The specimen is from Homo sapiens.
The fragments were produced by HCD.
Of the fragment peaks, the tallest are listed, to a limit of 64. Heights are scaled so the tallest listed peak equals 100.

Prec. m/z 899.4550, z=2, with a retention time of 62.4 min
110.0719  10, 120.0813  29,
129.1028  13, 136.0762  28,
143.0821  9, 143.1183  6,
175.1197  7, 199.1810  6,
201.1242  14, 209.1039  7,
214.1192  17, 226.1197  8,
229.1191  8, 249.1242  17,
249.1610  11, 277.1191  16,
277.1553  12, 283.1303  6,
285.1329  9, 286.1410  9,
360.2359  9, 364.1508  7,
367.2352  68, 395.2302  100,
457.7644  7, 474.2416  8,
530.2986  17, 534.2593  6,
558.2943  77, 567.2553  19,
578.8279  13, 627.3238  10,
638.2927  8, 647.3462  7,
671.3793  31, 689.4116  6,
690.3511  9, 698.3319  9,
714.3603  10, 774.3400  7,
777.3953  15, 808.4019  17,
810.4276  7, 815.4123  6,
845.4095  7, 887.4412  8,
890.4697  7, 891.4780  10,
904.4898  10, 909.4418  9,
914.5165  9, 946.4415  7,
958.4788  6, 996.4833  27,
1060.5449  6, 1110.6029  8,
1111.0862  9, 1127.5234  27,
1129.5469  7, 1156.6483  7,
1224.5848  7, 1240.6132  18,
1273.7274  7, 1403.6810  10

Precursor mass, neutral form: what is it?
By the relation M = (m/z − 1.00728) × 2, M is 1796.895 Da.

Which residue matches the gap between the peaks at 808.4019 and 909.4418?
Observed difference: 101.0399. Matching residue: threonine (T). Residue mass: 101.0477.

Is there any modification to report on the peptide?
Yes. Reportable: cyclisation to pyroglutamate on the N-terminus.

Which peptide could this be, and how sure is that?
[Gln->pyro-Glu]-QGLIYLMSTGLAHFTY (very high, 99%)

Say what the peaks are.
110.0719: immonium H, 120.0813: immonium F, 136.0762: immonium Y, 209.1039: internal-AH, 249.1242: internal-FT, 249.1610: internal-IY-CO, 277.1553: internal-IY, 283.1303: y2, 367.2352: a4, 395.2302: b4, 530.2986: a5, 558.2943: b5, 567.2553: y4, 638.2927: y5, 671.3793: b6, 808.4019: y7, 909.4418: y8, 996.4833: y9, 1127.5234: y10, 1240.6132: y11, 1403.6810: y12

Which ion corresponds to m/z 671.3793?
m/z 671.3793: b6, the first 6 residues (QGLIYL), charge 1+.

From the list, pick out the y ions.
y2, y4, y5, y7, y8, y9, y10, y11 and y12.